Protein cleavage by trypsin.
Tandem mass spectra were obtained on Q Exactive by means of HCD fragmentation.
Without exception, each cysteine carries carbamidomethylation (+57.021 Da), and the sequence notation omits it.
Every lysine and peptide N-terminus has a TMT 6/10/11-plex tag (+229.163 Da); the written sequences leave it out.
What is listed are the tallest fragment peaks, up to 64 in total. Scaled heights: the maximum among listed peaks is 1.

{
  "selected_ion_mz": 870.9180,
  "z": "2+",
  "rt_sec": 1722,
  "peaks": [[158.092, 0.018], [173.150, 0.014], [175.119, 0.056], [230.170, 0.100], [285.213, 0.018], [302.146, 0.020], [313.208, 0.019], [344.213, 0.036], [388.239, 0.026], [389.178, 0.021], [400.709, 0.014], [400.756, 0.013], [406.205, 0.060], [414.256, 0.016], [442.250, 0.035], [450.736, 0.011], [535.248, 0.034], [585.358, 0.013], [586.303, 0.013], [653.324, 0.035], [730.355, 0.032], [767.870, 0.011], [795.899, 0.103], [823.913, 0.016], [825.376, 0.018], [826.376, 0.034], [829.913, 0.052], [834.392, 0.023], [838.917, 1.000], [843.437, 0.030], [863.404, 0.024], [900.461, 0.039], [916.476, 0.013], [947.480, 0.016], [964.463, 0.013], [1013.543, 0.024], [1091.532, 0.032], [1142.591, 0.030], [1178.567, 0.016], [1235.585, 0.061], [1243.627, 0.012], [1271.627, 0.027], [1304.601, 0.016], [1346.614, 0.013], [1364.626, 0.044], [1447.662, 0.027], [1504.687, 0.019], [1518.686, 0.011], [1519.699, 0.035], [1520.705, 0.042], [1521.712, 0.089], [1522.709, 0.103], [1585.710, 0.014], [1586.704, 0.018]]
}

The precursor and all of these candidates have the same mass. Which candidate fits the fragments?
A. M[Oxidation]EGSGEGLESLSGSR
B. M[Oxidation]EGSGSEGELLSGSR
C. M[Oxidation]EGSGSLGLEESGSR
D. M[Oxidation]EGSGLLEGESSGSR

Best fit: C
Totals of matched b and y ions: 6 for A, 7 for B, 10 for C and 6 for D.

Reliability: very high, 99%
Explained peaks:
- 158.092: y_1-NH3
- 175.119: y_1
- 230.170: whole tag
- 302.146: y_3-NH3
- 389.178: y_4-NH3
- 406.205: y_4
- 442.250: b_2-CH4SO
- 535.248: y_5
- 586.303: b_4-CH4SO
- 730.355: b_6-CH4SO
- 834.392: y_8
- 838.917: precursor-CH4SO^2
- 843.437: b_7-CH4SO
- 900.461: b_8-CH4SO
- 947.480: y_9
- 964.463: b_8
- 1013.543: b_9-CH4SO
- 1091.532: y_11
- 1142.591: b_10-CH4SO
- 1178.567: y_12
- 1235.585: y_13
- 1271.627: b_11-CH4SO
- 1346.614: y_14-H2O
- 1364.626: y_14